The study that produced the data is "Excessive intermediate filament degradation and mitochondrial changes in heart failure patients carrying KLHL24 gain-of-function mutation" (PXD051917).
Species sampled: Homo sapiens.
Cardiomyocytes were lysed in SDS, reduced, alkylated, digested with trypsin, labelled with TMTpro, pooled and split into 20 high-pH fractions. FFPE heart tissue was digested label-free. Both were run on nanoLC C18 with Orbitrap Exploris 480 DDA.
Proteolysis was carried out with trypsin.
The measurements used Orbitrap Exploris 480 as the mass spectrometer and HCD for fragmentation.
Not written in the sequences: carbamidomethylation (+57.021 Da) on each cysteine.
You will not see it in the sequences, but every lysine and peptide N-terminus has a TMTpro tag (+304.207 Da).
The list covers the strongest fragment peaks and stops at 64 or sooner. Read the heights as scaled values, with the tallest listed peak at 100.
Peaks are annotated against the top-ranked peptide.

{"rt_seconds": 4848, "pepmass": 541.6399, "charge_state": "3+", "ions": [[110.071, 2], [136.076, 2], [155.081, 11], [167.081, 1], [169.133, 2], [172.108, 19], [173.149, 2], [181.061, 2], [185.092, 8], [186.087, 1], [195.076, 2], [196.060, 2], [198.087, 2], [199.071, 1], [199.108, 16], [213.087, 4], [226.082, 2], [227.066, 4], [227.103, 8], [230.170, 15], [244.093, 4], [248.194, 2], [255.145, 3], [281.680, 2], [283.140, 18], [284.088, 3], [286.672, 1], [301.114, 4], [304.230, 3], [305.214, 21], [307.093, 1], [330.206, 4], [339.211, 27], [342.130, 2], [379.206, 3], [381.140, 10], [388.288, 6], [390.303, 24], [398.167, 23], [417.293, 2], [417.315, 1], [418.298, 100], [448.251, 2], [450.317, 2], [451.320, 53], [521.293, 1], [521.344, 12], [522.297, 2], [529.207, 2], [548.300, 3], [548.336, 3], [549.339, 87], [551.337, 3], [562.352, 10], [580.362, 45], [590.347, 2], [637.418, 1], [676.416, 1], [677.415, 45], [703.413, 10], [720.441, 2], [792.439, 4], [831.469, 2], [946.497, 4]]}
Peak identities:
155.08: int(PG)
185.09: int(DP-CO)
186.09: int(GQ)
199.11: int(PE-CO)
213.09: int(DP)
227.10: int(PE)
244.09: int(QD)
281.68: y2-H2O²⁺
283.14: int(PGQ)
301.11: int(GQD)
305.21: cleaved tag
330.21: y3-H2O²⁺
339.21: y3²⁺
342.13: int(DPE)
390.30: a1
398.17: int(PGQD)
418.30: b1
451.32: y1
521.34: a2
549.34: b2
562.35: y2-H2O
580.36: y2
677.42: y3
703.41: b4
792.44: y4
831.47: b5
946.50: b6
Ranking:
1. LMPGQDPEK	near certain, 99%
PTMs: only the fixed ones | Chemical formula: C59[13C]14H121N13[15N]4O21S | Monoisotopic mass: 1621.8995 Da | Precursor error: -1.0 ppm | Bond coverage: 7 of 8 | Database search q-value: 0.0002 | From protein: Peptidyl-prolyl cis-trans isomerase FKBP10 (FKBP10, Q96AY3) | Protein positions: 537-545 | Neutral mass: 1621.898 Da | Residues the ladder does not order: P3-G4